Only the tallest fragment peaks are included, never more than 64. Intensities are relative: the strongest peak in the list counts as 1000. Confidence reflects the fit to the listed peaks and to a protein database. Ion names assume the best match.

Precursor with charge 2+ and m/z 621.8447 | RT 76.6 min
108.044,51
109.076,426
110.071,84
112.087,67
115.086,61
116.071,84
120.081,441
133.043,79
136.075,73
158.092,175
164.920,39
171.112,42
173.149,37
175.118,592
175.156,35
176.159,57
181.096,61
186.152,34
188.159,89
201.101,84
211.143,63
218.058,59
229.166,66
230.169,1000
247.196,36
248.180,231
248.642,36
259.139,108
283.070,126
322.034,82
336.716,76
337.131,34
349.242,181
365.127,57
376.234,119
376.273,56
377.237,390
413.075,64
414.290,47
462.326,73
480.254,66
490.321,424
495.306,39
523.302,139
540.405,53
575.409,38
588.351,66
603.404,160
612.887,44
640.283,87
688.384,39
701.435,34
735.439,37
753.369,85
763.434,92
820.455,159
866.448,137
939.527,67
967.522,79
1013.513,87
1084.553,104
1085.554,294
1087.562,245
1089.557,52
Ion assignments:
ion	m/z
y1 +R	175.118
y4 +GFT	480.254
y5 +C(+57.02)	640.283
y6 +I	753.369
y7 +L	866.448
b1 +(+229.16)-F	377.237
b2 +L	490.321
b3 +I	603.404
b4 +C(+57.02)	763.434
b5 +G	820.455
b6 +F	967.522
y1-NH3	158.092
y2-NH3	259.139
a1	349.242
a2	462.326
a3	575.409
a4	735.439
a6	939.527
internal C(+57.02)G	218.058
internal C(+57.02)GF	365.127
Imm-R-NH3	112.087
Imm-F	120.081
Imm-C(cam)	133.043
whole tag	230.169
Leading candidate: (+229.16)-FLIC(+57.02)GFTR, confident
Mods: a TMT 6/10/11-plex tag on the N-terminus and carbamidomethylation on C4; Monoisotopic mass: 1241.6794 Da; Mass error: -3.6 ppm; Cleavages seen: 7 of 7

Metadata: Sample species: Mus musculus. Experimental condition: material: CD4+ T cell blasts; extract: streptavidin affinity purification; mixed: p110δ-AviTag vs control pull-down, unstimulated vs TCR-stimulated. Digestion enzyme: trypsin. MS2 spectra: HCD, acquired on Q Exactive Plus.